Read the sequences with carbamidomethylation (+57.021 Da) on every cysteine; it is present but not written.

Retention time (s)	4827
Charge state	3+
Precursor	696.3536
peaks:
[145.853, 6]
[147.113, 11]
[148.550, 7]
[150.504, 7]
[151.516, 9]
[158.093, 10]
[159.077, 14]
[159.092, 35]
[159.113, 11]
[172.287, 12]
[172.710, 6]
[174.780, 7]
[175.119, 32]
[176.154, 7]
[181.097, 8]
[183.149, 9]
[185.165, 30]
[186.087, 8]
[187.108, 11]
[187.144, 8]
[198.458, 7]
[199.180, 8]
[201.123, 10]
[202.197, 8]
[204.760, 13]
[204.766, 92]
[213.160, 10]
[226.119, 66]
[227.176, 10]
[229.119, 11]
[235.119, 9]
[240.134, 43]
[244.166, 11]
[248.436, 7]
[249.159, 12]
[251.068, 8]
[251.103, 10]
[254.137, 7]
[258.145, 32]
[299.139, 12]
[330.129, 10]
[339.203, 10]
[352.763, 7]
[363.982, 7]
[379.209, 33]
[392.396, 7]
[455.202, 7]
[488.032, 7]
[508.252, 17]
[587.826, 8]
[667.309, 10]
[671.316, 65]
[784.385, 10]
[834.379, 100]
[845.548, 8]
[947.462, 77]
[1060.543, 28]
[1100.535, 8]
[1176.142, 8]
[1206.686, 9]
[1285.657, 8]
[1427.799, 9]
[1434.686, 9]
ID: ASVVEQTSPQILYYEGFR
Confidence: firm
Mods: none
Monoisotopic mass: 2086.0371 Da
Precursor mass error: +0.9 ppm
Explained intensity: 55%
Precursor neutral mass: 2086.039 Da
What each peak is: 175.119 (y1), 379.209 (y3), 508.252 (y4), 671.316 (y5), 834.379 (y6), 947.462 (y7), 1060.543 (y8), 1285.657 (y10), 159.077 (b2), 258.145 (b3), 158.093 (y1-NH3), 240.134 (b3-H2O), 339.203 (b4-H2O), 784.385 (b8-H2O), 159.113 (int(SV-CO)), 187.108 (int(SV)), 199.180 (int(IL-CO)), 201.123 (int(VE-CO)), 226.119 (int(PQ)), 227.176 (int(IL)), 229.119 (int(VE))

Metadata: Proteins were proteolysed with trypsin. Measurements were performed with Q Exactive as the instrument.